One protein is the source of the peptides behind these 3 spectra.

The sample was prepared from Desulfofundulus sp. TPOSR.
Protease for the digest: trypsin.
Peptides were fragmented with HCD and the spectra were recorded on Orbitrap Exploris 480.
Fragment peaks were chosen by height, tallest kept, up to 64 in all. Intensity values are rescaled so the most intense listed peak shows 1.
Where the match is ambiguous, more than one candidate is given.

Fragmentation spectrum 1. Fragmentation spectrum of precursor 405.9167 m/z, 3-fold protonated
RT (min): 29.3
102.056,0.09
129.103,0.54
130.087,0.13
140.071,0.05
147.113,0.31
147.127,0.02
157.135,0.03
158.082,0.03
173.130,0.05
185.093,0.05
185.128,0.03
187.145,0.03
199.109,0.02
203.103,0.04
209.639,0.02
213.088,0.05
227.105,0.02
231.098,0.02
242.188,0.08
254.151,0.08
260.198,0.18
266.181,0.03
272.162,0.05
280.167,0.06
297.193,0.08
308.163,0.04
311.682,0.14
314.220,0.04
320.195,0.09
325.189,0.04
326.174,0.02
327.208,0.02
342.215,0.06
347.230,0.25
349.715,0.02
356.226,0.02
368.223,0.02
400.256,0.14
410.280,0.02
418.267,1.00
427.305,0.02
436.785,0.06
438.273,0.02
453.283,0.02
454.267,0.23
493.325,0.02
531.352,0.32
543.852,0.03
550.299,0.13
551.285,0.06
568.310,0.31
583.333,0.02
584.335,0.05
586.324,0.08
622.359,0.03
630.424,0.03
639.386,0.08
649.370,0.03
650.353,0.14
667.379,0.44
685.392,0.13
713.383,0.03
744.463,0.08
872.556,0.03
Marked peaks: 102.056 is a1, 129.103 is y1-H2O, 130.087 is y1-NH3, 147.113 is y1, 157.135 is internal LA-CO, 185.128 is internal LA, 203.103 is a2, 209.639 is y4++, 213.088 is b2-H2O, 231.098 is b2, 242.188 is y2-H2O, 254.151 is internal LAS-H2O, 260.198 is y2, 266.181 is y5++, 272.162 is internal LAS, 326.174 is b3-H2O, 342.215 is internal KNV, 347.230 is y3, 400.256 is y4-H2O, 418.267 is y4, 436.785 is y8++, 454.267 is b4-H2O, 493.325 is y9++, 531.352 is y5, 543.852 is y10++, 568.310 is b5-H2O, 586.324 is b5, 630.424 is y6, 667.379 is b6-H2O, 685.392 is b6, 744.463 is y7, 872.556 is y8
Top hit: ETIKNVLASLK
Estimated confidence: very high
Other candidates: -

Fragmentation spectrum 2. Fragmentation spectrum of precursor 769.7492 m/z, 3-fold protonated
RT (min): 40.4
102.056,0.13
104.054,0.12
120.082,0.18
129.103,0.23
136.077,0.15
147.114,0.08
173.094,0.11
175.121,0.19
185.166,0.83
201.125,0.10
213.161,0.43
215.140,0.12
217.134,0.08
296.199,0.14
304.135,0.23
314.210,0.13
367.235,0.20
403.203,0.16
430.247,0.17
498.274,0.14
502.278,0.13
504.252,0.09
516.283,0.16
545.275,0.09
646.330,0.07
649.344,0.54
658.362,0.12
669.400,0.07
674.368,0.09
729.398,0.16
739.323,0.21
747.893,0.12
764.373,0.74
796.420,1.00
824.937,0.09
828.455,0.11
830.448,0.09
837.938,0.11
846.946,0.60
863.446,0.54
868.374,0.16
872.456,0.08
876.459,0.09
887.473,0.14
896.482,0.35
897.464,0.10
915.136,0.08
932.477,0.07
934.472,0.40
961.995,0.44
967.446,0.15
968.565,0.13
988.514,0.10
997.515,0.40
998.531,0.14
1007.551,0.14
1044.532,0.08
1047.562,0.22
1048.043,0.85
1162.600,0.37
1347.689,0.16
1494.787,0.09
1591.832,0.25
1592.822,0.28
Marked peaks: 104.054 is imm M, 120.082 is imm F, 173.094 is internal TA, 175.121 is y1, 185.166 is a2, 201.125 is internal VT, 213.161 is b2, 215.140 is internal LT, 296.199 is b3-H2O, 304.135 is internal TAM, 314.210 is b3, 367.235 is b4-H2O, 403.203 is internal TAMV, 430.247 is internal PFGK, 498.274 is b5-H2O, 502.278 is y4, 516.283 is b5, 545.275 is internal PFGKD, 649.344 is y5, 658.362 is internal PFGKDL, 674.368 is y12++, 747.893 is y13++, 764.373 is y6, 796.420 is y14++, 837.938 is y15-H2O++, 846.946 is y15++, 863.446 is y7, 887.473 is y16-H2O++, 896.482 is y16++, 934.472 is y8, 961.995 is y17++, 988.514 is y18-H2O++, 997.515 is y18++, 1047.562 is y9, 1048.043 is y19++, 1162.600 is y10, 1347.689 is y12, 1494.787 is y13, 1591.832 is y14, 1592.822 is y14 M+1
Top hit: VLTAMVTPFGKDLAVDFQQAR
Estimated confidence: very high
Other candidates: -

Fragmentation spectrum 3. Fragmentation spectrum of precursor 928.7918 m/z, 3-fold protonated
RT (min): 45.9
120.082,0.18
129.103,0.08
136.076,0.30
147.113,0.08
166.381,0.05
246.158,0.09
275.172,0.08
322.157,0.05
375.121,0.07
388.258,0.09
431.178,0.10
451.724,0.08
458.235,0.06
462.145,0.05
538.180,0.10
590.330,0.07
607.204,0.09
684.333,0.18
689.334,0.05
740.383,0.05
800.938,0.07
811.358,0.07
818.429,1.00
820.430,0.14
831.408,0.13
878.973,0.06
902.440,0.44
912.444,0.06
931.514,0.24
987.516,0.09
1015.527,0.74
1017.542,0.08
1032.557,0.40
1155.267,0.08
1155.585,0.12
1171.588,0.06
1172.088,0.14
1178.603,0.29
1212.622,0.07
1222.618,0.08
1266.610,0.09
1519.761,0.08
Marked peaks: 120.082 is imm F, 129.103 is y1-H2O, 136.076 is imm Y, 147.113 is y1, 275.172 is y3, 388.258 is y4, 431.178 is internal DDSL, 451.724 is b8++, 590.330 is y6, 684.333 is b6, 811.358 is b15-H2O++, 818.429 is y8, 831.408 is b7, 902.440 is b8, 931.514 is y9, 1015.527 is b9, 1032.557 is y10, 1178.603 is b10, 1519.761 is y15
Top hit: RSLPDDFAIYSGDDSLTLPMMALGAK
Estimated confidence: very high
Other candidates: -

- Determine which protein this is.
  4-hydroxy-tetrahydrodipicolinate synthase (dapA, A0A1M6B6J5, Desulfofundulus thermosubterraneus).

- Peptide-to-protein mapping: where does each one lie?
  VLTAMVTPFGKDLAVDFQQAR (8-28), RSLPDDFAIYSGDDSLTLPMMALGAK (178-203), ETIKNVLASLK (282-292).

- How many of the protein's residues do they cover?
  Coverage = 58/294 residues = 20%.